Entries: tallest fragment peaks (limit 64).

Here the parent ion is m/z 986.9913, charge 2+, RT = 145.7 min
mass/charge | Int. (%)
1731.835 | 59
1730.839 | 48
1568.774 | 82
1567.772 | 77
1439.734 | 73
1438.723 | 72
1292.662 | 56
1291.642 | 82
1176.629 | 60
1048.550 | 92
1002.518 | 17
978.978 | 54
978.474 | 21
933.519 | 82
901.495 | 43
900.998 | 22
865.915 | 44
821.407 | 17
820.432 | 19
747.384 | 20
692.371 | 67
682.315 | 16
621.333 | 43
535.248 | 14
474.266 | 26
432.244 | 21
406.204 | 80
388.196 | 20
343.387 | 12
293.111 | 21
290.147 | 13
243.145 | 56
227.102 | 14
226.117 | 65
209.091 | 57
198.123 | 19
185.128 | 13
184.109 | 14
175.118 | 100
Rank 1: NKYEFDKDLQAFALDR [99%]
Modifications: none
Formula: C89H133N23O28
Share of listed intensity explained: 79%
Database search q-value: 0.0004
Order not fixed by the main ion series: N1-K2, A13-L14
Fragment matches:
y1: 175.118
y2: 290.147
y4: 474.266
y5: 621.333
y6: 692.371
y7: 820.432
y8: 933.519
y9: 1048.550
y10: 1176.629
y11: 1291.642
y12: 1438.723
y13: 1567.772
y14: 1730.839
y14++: 865.915
b2: 243.145
b3: 406.204
b4: 535.248
b5: 682.315
b2-NH3: 226.117
b3-H2O: 388.196
p-NH3++: 978.474
int AL: 185.128
int YE: 293.111
y12 isotope: 1439.734
y13 isotope: 1568.774
y14 isotope: 1731.835

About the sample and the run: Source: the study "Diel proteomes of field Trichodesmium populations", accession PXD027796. Field populations of the nitrogen-fixing cyanobacterium Trichodesmium were sampled over a diel cycle in the subtropical Atlantic to follow day-night oscillations of the proteome. Colonies were collected in biological triplicate at several time points, and the study asks how photosynthesis and nitrogen fixation can occur together during the day. Sample details: organism: Trichodesmium; material: colonies of mixed morphology; setting: open ocean surface, subtropical Atlantic; extract: SDS protein extract, tryptic digest. Digestion was done with trypsin. The instrument was Q Exactive HF.